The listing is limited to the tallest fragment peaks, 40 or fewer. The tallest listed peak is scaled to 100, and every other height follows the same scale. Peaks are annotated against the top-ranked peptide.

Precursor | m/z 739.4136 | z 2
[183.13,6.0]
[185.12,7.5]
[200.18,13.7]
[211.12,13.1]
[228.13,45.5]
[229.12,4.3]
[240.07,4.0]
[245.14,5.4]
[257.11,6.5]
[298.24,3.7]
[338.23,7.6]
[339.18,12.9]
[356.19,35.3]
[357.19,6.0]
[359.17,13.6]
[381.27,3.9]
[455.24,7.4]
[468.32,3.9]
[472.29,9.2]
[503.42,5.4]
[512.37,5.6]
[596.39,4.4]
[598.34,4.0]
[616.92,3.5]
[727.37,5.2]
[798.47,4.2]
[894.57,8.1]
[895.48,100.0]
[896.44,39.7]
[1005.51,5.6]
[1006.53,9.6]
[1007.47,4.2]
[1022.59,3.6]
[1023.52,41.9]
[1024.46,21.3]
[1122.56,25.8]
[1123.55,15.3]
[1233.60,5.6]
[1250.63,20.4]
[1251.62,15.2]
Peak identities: y1 at 185.12, a2 at 200.18, b2-NH3 at 211.12, b2 at 228.13, y2 at 298.24, b3-H2O at 338.23, b3-NH3 at 339.18, b3 at 356.19, b3 iso1 at 357.19, b4 at 455.24, y4 at 468.32, y9(2+) at 512.37, y5 at 596.39, y6 at 727.37, y7 at 798.47, y8 at 895.48, y8 iso1 at 896.44, y9-H2O at 1005.51, y9-NH3 at 1006.53, y9-NH3 iso1 at 1007.47, y9 at 1023.52, y9 iso1 at 1024.46, y10 at 1122.56, y10 iso1 at 1123.55, y11-NH3 at 1233.60, y11 at 1250.63, y11 iso1 at 1251.62
Putative peptide: VQQVQPAMQAVIR[Label:13C(6)15N(4)] - 99%
Elemental formula: C57[13C]6H110N16[15N]4O18S
Theoretical neutral mass: 1476.8110 Da
Precursor error: +1.1 ppm
Share of listed intensity explained: 86%
Precursor neutral mass: 1476.813 Da
Stretches of unproven order: V1-Q2, A10-V11

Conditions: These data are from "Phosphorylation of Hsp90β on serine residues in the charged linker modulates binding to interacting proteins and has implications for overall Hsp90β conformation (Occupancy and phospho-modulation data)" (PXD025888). Organism of origin: Homo sapiens. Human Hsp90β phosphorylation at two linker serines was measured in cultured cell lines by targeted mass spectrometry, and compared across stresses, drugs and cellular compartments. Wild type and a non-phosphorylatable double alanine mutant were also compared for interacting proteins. Data acquired on Orbitrap Fusion. MS2 resolution: low (0.5 m/z tolerance).